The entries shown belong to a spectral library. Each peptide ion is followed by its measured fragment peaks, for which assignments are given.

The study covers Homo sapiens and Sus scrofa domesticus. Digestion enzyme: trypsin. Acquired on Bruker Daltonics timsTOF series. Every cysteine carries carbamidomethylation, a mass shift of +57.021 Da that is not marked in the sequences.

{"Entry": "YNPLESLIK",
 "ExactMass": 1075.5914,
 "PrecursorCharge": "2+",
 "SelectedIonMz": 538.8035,
 "peaks": [[211.143, 2, "internal-PL"], [216.085, 1], [233.093, 6], [250.116, 3, "a2"], [278.111, 6, "b2"], [278.121, 3], [312.151, 3], [331.173, 1], [331.190, 2], [340.185, 5, "internal-PLE"], [358.137, 1, "b3-NH3"], [375.167, 2, "b3"], [400.251, 31, "y7++"], [407.192, 2], [409.207, 8], [419.237, 1], [419.738, 2], [425.243, 2], [426.278, 1], [427.219, 10, "internal-PLES"], [429.240, 1], [435.745, 1], [437.211, 2], [437.241, 1], [440.251, 4], [440.747, 2], [443.230, 2], [443.245, 2], [447.241, 2], [457.275, 3, "y8++"], [460.312, 9, "y4"], [487.253, 2], [494.295, 2], [507.224, 2], [512.309, 3], [516.791, 1], [518.733, 2], [522.293, 6], [522.317, 1], [524.248, 2], [536.287, 1], [547.202, 1], [558.254, 2], [571.341, 3, "y5-H2O"], [589.359, 17, "y5"], [597.329, 2], [600.303, 2], [620.296, 2], [635.375, 1], [637.331, 2], [653.390, 9, "internal-PLESLI"], [654.408, 2], [671.423, 1], [688.419, 2], [702.444, 21, "y6"], [707.436, 1], [781.485, 2, "y7-H2O"], [799.457, 1], [799.495, 100, "y7"], [812.416, 1], [913.456, 2, "b8-NH3"], [913.531, 3, "y8"], [914.532, 5], [1058.493, 2]]}
Reliability: 99%

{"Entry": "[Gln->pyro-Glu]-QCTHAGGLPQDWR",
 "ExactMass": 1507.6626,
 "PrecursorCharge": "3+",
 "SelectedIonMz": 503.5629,
 "peaks": [[283.141, 3], [290.122, 3], [291.606, 3], [301.163, 2], [320.617, 4], [341.143, 7], [342.656, 2, "y5-NH3++"], [343.156, 3], [344.168, 2], [351.169, 12, "y5++"], [361.199, 38, "y2"], [361.225, 3], [361.237, 2], [366.227, 3], [386.151, 3], [389.162, 3], [437.242, 4], [459.192, 3], [462.216, 2], [464.173, 3], [476.228, 14, "y3"], [477.224, 7], [482.179, 12, "a4"], [483.194, 3], [492.168, 5, "b4-H2O"], [497.270, 3], [499.252, 3], [510.177, 12, "b4"], [521.209, 2], [545.299, 2], [552.324, 2], [553.212, 2], [563.267, 2], [581.215, 18, "b5"], [581.271, 3], [586.273, 4, "y4-H2O"], [587.258, 10, "y4-NH3"], [604.287, 42, "y4"], [604.316, 3], [620.218, 5], [624.272, 3], [638.202, 3], [638.236, 13, "b6"], [639.248, 2], [646.358, 2], [646.887, 2], [667.269, 7], [677.245, 3, "b7-H2O"], [684.309, 7, "y5-NH3"], [690.349, 2], [695.260, 100, "b7"], [696.228, 3], [696.364, 3], [697.278, 2], [701.339, 80, "y5"], [702.358, 4], [704.346, 2], [764.427, 3], [780.323, 3], [780.347, 21, "a8"], [781.362, 7], [808.342, 28, "b8"], [816.415, 2], [963.425, 2]]}
Reliability: 99%